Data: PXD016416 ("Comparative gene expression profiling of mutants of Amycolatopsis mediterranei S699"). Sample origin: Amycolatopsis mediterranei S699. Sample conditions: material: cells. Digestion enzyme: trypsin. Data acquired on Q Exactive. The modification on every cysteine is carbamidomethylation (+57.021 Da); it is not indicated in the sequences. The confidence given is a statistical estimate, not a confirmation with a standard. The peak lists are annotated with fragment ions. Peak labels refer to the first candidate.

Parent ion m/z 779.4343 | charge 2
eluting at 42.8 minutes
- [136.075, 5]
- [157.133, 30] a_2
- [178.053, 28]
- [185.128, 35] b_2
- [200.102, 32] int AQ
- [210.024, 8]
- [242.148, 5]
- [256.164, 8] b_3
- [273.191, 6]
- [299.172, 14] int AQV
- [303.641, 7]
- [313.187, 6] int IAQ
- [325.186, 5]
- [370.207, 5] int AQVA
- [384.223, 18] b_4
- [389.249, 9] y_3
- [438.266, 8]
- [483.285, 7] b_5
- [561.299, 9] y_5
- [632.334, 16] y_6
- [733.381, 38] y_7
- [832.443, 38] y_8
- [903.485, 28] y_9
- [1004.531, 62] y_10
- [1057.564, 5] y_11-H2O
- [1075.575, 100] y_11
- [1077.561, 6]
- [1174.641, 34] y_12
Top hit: AIAQVATAVTAGDLTR, probability 0.99
Mass error: +1.2 ppm; Share of listed intensity explained: 87%; Cleavages seen: 11 of 15; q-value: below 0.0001; Species: Amycolatopsis mediterranei; Measured neutral mass: 1556.854 Da; Order taken from the database: A1-I2, G12-D13, L14-R16